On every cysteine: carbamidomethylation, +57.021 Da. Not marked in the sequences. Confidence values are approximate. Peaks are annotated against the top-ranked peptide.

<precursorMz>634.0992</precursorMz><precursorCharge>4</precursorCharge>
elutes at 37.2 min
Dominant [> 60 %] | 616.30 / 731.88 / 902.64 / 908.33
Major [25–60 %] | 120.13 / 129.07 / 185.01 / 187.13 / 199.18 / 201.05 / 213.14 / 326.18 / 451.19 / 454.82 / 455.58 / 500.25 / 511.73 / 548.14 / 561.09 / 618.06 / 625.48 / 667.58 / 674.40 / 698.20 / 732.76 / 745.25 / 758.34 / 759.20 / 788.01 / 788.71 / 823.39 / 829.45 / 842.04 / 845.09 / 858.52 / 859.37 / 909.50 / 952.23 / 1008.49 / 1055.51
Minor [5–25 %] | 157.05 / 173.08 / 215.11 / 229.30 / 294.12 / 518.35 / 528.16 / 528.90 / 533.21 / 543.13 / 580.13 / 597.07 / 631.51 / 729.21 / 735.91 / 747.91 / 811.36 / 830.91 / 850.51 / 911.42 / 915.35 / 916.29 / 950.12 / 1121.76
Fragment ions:
823.39	y6
511.73	y8 2+
1121.76	y9
618.06	y10 2+
674.40	y11 2+
731.88	y12 2+
788.71	y13 2+
845.09	y14 2+
902.64	y15 2+
952.23	y16 2+
1008.49	y17 2+
201.05	b2
518.35	b5
631.51	b6
129.07	y1-H2O
500.25	b5-H2O
173.08	a2
120.13	imm. F
Sequence: ISSTELVDLLDLLVAKDEEFRK
Certainty: very high, 99%
PTMs: none; Molecular formula: C113H189N27O38; Calculated monoisotopic mass: 2532.3687 Da; Share of listed intensity explained: 34%; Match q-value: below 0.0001; Source protein: Mediator of RNA polymerase II transcription subunit 4 (MED4, Q9VS38); Precursor neutral mass: 2532.368 Da; Residues whose order the peaks leave open: I1-S2, S3-E5, A15-K16, D17-K22

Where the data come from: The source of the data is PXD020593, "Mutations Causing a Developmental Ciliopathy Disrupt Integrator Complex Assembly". The study covers Drosophila melanogaster and Homo sapiens. The sample: strain: S2. Peptides were produced with trypsin as the protease. Recorded on Orbitrap Fusion. The fragment scans are low resolution (about ±0.5 m/z).